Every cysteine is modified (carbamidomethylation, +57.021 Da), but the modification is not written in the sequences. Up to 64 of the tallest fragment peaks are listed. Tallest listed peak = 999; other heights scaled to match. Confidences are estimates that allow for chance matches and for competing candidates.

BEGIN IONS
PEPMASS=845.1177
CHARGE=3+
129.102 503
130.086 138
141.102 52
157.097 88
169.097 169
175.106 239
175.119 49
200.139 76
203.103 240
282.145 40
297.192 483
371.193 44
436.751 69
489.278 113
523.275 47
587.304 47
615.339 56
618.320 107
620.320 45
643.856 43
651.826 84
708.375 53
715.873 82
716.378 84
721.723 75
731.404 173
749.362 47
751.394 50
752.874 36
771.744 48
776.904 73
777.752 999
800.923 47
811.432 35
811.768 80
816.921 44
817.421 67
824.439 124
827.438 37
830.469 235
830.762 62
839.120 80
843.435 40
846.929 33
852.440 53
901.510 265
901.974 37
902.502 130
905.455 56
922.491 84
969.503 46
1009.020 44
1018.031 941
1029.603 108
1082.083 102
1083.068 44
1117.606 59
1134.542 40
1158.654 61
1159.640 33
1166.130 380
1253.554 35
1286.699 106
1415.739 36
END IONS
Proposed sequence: TTPAKPKQEHEGAEKAVLESQVR
Probability: 99%
PTMs: none | Molecular formula: C108H181N33O37 | Calculated monoisotopic mass: 2532.3296 Da | Precursor mass error: +0.7 ppm | Bond coverage: 19 of 22 | From protein: Cytospin-B (Specc1, Q5SXY1) | Location: 148-170 | Measured neutral mass: 2532.331 Da
Labelled peaks: y_21³⁺ 777.752; y_18²⁺ 1018.031; internal PAK 297.192; y_21²⁺ 1166.130; y_8 901.510; b_2 203.103; a_2 175.106; y_7 830.469; y_6 731.404; internal PA 169.097; y_4 489.278; y_9 1029.603; y_5 618.320; y_12 1286.699; y_19²⁺ 1082.083; y_22³⁺+i 811.768; p-H2O³⁺ 839.120; internal AK 200.139; y_14²⁺ 776.904; b_15²⁺+i 817.421; y_10 1158.654; y_20²⁺ 1117.606; y_11²⁺ 615.339; y_16²⁺ 905.455; y_13²⁺ 708.375; b_16²⁺ 852.440; internal PA-CO 141.102; y_1 175.119; internal PKQEHE 749.362; y_17²⁺ 969.503; y_18-H2O²⁺ 1009.020; b_15²⁺ 816.921; b_4 371.193; y_12²⁺ 643.856; b_3-H2O 282.145; b_16-H2O²⁺ 843.435; b_17²⁺ 901.974; b_14²⁺ 752.874; y_13 1415.739; y_22³⁺ 811.432

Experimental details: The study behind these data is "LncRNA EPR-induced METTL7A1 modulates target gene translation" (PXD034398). The sample was taken from Mus musculus. The proteins had been digested by trypsin. Recorded on Q Exactive.